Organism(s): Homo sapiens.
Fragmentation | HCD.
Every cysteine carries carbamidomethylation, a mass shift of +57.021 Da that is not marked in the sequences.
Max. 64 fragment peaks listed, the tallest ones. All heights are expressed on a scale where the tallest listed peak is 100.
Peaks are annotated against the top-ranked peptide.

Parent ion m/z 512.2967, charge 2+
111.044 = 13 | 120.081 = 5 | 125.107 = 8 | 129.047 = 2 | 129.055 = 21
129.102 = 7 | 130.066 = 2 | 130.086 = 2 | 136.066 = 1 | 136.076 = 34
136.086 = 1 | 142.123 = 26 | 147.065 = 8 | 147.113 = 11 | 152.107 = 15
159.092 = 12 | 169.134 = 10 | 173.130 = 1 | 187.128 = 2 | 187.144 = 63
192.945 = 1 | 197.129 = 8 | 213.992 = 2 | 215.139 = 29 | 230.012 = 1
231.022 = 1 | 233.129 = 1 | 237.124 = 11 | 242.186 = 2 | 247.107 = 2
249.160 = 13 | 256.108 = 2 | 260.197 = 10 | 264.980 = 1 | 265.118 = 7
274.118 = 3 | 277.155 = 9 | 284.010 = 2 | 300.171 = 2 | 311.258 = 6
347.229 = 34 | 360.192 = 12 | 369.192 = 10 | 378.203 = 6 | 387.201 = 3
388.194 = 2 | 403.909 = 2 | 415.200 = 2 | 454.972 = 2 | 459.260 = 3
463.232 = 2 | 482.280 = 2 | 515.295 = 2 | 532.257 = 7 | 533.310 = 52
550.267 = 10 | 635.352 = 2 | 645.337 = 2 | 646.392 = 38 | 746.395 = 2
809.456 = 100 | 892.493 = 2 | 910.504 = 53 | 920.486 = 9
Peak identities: y1 +K (147.11), y2 +L (260.20), y3 +S (347.23), y4 +W (533.31), y5 +L (646.39), y6 +Y (809.46), y7 +T (910.50), b2 +LT (215.14), b3 +Y (378.20), y1-H2O (129.10), y1-NH3 (130.09), y2-H2O (242.19), y4-H2O (515.30), y7-H2O (892.49), b2-H2O (197.13), b3-H2O (360.19), b6-H2O (746.40), a2 (187.14), int(TY-CO) (237.12), int(TY-H2O) (247.11), int(YL-CO) (249.16), int(WS-H2O) (256.11), int(TY) (265.12), int(WS) (274.12), int(YL) (277.16), int(LW) (300.17), int(LWS-H2O) (369.19), int(LWS) (387.20), int(YLW) (463.23), int(YLWS) (550.27), immonium Y (136.08), immonium W (159.09)
Candidate peptides:
1) LTYLWSLK, probability 99%
Mods: none; Calculated mass: 1022.5801 Da; Precursor mass error: -1.2 ppm; Explained intensity: 77%; Bond coverage: 7 of 7; Organism: Homo sapiens; Precursor neutral mass: 1022.579 Da